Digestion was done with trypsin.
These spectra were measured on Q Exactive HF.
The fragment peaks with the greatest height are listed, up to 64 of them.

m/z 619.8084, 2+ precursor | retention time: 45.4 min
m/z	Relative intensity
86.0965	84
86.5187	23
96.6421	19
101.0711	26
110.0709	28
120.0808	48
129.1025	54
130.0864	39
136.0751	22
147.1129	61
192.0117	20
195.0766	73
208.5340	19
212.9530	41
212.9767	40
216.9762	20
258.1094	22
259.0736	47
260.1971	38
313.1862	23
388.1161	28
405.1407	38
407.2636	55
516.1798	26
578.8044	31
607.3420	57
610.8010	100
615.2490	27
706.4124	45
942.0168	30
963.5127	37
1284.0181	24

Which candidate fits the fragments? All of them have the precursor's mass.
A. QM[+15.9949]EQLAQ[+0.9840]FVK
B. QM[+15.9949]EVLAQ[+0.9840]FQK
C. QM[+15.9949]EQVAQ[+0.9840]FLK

Answer: C

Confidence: 98%
Fragment matches: Imm-L/I = 86.10, a1 = 101.07, Imm-F = 120.08, y1-H2O = 129.10, y1-NH3 = 130.09, y1 = 147.11, int. EQ = 258.11, b2-NH3 = 259.07, y2 = 260.20, b3-NH3 = 388.12, b3 = 405.14, y3 = 407.26, b4-NH3 = 516.18, y5 = 607.34, prec-H2O^2+ = 610.80, b5-NH3 = 615.25, y6 = 706.41, y8 = 963.51